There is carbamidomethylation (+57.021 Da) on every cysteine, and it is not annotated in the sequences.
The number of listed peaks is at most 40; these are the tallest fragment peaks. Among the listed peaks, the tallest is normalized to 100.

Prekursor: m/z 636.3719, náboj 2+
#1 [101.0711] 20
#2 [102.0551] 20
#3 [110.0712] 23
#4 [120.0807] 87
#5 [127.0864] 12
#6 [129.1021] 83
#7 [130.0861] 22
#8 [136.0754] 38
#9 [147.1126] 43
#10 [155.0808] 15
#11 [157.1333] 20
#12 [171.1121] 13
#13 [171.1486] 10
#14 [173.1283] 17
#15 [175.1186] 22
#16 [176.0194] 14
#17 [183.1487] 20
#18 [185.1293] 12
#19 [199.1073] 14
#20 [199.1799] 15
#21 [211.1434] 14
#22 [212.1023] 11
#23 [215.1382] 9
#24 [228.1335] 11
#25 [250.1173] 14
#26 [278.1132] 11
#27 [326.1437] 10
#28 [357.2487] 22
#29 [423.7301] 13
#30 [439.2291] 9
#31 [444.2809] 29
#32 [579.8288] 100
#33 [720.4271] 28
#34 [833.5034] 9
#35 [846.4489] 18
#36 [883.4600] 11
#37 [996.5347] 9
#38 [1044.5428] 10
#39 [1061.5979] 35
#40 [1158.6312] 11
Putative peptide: IPGGNIYISPLK
Est. probability: 99%
Formula: C60H98N14O16
Monoisotopic mass: 1270.7285 Da
Precursor error: +0.6 ppm
Matched intensity: 56%
Taxon: Homo sapiens
Measured neutral mass: 1270.729 Da
Stretches of unproven order: G3-N5, Y7-I8, P10-L11
Peak annotations: internal-PG-CO = 127.0864; y1-H2O = 129.1021; y1-NH3 = 130.0861; imm(Y) = 136.0754; y1 = 147.1126; internal-PG = 155.0808; a2 = 183.1487; b2 = 211.1434; internal-PGG = 212.1023; internal-NI = 228.1335; internal-PGGN = 326.1437; y3 = 357.2487; b5 = 439.2291; y4 = 444.2809; y11(2+) = 579.8288; y6 = 720.4271; y7 = 833.5034; y10 = 1061.5979

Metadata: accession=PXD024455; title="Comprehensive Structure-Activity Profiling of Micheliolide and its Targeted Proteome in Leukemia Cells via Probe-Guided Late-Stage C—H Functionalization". The material is from Homo sapiens. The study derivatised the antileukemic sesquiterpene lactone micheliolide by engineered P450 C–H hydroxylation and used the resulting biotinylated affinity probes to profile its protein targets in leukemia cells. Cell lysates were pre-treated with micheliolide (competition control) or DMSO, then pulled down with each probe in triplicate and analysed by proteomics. Recorded for this sample: strain: M9-ENL1; material: cell lysate; extract: neutravidin pull-down with biotinylated micheliolide probe. The proteins were cleaved with trypsin. Instrument: Q Exactive Plus, HCD.